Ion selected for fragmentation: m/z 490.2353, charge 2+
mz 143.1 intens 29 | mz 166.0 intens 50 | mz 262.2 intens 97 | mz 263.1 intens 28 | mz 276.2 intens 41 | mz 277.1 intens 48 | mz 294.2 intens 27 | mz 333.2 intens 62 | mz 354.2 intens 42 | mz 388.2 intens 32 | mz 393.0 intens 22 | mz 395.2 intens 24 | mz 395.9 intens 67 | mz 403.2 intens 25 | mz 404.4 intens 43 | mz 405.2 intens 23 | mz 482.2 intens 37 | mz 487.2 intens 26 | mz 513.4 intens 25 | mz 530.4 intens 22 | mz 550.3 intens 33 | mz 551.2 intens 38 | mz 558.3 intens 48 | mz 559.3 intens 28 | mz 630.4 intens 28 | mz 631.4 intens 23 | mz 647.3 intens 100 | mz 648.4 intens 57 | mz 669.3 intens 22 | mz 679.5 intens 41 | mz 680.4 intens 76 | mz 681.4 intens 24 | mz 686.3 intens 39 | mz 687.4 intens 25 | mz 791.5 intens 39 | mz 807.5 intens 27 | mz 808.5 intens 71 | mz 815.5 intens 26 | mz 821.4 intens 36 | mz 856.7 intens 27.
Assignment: FNAPGAQQF, secure
Modified residues: none; Formula: C45H62N12O13; Mass error: +0.1 ppm; Share of listed intensity explained: 35%; Neutral mass: 978.456 Da; Cleavage: one end was not made by the enzyme
Ion assignments: y1 = 166.0, b2 = 262.2, y2 = 294.2, b3 = 333.2, b5 = 487.2, y5 = 550.3, b6 = 558.3, y6-NH3 = 630.4, y6 = 647.3, b7-NH3 = 669.3, b7 = 686.3, y8-NH3 = 815.5

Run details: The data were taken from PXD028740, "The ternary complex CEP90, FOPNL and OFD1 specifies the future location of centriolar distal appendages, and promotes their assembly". Species sampled: Homo sapiens. Conditions of this sample: strain: HEK293 Flp-In T-REx; material: centrosome-nucleus complexes; extract: streptavidin pull-down (BioID). Proteolytic enzyme: trypsin. Fragment spectra were generated by CID and measured on Orbitrap Fusion. MS2 resolution: low (0.5 m/z tolerance).